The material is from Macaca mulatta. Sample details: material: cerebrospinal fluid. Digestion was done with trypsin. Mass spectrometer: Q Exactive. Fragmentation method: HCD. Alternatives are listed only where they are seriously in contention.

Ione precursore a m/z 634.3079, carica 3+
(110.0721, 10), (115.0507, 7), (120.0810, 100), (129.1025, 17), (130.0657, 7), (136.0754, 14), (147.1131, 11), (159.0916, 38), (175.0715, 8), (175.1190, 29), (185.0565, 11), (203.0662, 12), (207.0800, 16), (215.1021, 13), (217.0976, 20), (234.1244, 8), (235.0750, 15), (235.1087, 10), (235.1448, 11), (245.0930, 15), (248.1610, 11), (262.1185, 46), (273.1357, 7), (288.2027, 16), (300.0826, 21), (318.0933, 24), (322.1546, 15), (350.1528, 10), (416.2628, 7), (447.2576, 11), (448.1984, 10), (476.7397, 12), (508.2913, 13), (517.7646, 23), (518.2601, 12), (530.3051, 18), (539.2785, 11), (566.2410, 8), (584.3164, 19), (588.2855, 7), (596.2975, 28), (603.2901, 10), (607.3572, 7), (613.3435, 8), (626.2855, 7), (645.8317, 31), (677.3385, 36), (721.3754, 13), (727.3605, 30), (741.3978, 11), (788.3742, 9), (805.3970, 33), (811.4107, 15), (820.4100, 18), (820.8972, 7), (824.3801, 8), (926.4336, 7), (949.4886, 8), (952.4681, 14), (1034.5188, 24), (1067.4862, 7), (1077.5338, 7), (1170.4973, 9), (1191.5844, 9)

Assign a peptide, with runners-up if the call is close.
#1 FNWYVNGAEVHHAQTK, confident, 99%

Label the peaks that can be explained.
Imm-H	110.0721
Imm-F	120.0810
y1-H2O	129.1025
Imm-Y	136.0754
y1	147.1131
Imm-W	159.0916
a2	234.1244
b2-NH3	245.0930
y2	248.1610
b2	262.1185
int. WY-CO	322.1546
int. WY	350.1528
y4	447.2576
b3	448.1984
y10^2	539.2785
y5	584.3164
y11^2	596.2975
y12^2	645.8317
y6	721.3754
y13^2	727.3605
y14^2	820.4100
b6	824.3801
y8	949.4886
y11	1191.5844

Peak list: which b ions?
b2, b3 and b6.

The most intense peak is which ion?
m/z 120.0810 = Imm-F; the immonium ion of phenylalanine.

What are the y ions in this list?
y1, y2, y4, y5, y6, y8, y10, y11, y12, y13 and y14.